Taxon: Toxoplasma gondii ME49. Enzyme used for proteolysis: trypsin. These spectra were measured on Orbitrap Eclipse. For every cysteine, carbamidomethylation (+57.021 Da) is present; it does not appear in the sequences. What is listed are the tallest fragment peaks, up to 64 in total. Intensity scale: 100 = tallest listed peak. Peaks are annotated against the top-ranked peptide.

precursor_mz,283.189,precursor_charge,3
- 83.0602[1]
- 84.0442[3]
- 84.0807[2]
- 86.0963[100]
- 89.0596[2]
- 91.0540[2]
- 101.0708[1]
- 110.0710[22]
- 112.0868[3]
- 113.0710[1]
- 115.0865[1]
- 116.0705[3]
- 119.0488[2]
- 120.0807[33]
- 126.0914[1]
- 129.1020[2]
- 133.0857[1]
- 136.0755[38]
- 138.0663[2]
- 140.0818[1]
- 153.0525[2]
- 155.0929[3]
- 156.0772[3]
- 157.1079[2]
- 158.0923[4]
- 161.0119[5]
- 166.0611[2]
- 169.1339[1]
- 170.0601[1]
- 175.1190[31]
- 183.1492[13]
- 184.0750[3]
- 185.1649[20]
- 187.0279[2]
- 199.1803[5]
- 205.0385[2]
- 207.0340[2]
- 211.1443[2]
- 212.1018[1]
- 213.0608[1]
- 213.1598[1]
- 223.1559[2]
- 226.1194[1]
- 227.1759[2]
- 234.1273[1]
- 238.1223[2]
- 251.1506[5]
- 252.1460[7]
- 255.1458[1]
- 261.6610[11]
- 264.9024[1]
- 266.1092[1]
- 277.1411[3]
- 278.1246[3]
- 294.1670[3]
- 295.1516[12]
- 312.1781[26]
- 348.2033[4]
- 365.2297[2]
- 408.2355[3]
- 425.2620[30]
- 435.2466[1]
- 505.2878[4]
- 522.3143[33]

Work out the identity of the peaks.
- imm(L/I), 86.0963
- imm(H), 110.0710
- imm(R-NH3), 112.0868
- y1-H2O, 157.1079
- y1-NH3, 158.0923
- y1, 175.1190
- int PL-CO, 183.1492
- int LV-CO, 185.1649
- a2, 199.1803
- int PL, 211.1443
- int LV, 213.1598
- int LH-CO, 223.1559
- b2, 227.1759
- int LH, 251.1506
- y4++, 261.6610
- y2-H2O, 294.1670
- y2-NH3, 295.1516
- y2, 312.1781
- int PLH, 348.2033
- y3-NH3, 408.2355
- y3, 425.2620
- y4-NH3, 505.2878
- y4, 522.3143

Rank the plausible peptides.
1. LLVPLHR [very strong]

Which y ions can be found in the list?
y1, y2, y3 and y4.

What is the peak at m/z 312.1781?
m/z 312.1781, ion y2, the last 2 residues (HR), charge 1+.

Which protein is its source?
Thioredoxin domain-containing protein (TGME49_269950, S8EY87), residues 163 to 169.